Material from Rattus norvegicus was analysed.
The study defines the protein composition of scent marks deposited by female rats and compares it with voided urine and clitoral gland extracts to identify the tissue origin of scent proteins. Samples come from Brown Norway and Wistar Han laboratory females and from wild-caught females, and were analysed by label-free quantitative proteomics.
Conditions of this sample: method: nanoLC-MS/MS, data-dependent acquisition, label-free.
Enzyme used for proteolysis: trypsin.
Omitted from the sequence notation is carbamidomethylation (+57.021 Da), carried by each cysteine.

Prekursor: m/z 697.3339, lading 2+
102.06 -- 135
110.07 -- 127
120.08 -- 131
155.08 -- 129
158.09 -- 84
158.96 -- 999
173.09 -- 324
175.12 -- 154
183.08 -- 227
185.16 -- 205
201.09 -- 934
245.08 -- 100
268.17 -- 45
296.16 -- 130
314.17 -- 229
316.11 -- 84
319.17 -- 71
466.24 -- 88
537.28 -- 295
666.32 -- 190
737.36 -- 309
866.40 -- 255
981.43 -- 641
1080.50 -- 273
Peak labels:
102.06: a1
120.08: Imm-F
158.09: y1-NH3
173.09: a2
175.12: y1
183.08: b2-H2O
201.09: b2
245.08: internal DQ[Deamidated]
296.16: b3-H2O
314.17: b3
316.11: internal DQ[Deamidated]A
319.17: y3
466.24: y4
537.28: y5
666.32: y6
737.36: y7
866.40: y8
981.43: y9
1080.50: y10
Top hit: EALVDQ[Deamidated]AEAFSGR
Probability: 0.99
Chemical formula: C59H92N16O23
Observed mass: 1392.653 Da
Order taken from the database: E1-A2, S11-G12